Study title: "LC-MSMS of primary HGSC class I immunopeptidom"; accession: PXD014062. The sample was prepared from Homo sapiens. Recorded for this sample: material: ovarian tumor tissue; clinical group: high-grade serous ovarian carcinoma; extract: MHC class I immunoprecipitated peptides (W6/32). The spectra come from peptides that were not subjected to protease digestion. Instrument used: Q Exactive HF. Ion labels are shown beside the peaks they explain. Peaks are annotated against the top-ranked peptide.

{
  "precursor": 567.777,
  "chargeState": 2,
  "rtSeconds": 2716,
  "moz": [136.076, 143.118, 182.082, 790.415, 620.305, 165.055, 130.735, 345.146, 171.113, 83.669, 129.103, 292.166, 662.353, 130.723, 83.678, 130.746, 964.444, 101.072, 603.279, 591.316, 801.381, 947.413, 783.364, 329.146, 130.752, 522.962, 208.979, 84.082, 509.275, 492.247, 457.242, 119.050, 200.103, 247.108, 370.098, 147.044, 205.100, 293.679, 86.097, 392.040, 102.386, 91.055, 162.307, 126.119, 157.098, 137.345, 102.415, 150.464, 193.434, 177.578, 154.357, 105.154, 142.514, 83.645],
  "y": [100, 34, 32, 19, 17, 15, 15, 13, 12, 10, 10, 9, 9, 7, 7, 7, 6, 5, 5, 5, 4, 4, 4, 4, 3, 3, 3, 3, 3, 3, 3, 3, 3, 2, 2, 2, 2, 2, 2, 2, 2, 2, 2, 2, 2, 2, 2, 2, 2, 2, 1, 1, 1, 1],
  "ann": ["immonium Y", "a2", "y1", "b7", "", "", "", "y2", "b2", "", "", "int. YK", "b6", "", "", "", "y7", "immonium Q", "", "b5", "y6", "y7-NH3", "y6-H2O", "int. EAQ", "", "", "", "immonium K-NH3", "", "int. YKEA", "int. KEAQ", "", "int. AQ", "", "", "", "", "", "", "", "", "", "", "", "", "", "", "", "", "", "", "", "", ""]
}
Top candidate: AVYKEAQYY
Conf.: 99%
Not ruled out: none found
Molecular formula: C54H75N11O16 | Share of listed intensity explained: 65% | Bonds covered: 6 of 8 | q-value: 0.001 | Protein: BTB/POZ domain-containing protein KCTD7 (KCTD7, Q96MP8) | Species: Homo sapiens | Observed mass: 1133.539 Da